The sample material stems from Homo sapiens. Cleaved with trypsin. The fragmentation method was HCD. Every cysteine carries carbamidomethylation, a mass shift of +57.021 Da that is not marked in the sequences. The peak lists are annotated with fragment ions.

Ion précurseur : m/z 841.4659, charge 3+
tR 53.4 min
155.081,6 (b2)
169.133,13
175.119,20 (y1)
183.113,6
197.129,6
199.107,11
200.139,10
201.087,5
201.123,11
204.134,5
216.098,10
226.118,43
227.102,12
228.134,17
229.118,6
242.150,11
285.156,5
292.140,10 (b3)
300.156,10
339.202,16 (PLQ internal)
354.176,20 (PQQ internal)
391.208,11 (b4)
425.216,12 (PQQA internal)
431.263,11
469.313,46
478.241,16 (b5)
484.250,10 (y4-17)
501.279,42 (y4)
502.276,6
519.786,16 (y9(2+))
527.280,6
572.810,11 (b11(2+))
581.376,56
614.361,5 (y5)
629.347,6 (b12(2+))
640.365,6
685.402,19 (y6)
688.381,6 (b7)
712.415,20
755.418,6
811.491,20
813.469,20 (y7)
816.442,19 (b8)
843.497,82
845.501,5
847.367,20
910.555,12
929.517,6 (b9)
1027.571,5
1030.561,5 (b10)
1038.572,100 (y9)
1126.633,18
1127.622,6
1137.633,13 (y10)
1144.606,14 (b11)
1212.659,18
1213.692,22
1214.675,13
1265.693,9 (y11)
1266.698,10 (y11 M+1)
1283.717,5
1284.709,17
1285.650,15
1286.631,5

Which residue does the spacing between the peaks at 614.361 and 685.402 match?
Subtraction gives 71.041, which matches the residue mass of alanine (A) (71.037).

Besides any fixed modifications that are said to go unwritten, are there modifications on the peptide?
No, there is none to report.

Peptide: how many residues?
Length: 23 residues.

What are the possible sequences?
PGHVSPLQLTNIQVPQQALPTQR (prob. 99%)

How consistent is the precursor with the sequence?
Error in ppm: -0.3 (calculated m/z 841.4661).

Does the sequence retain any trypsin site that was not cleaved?
No.

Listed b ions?
b2, b3, b4, b5, b7, b8, b9, b10, b11 and b12.

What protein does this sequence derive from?
MHC class II regulatory factor RFX1 (RFX1, P22670), residues 155 to 177.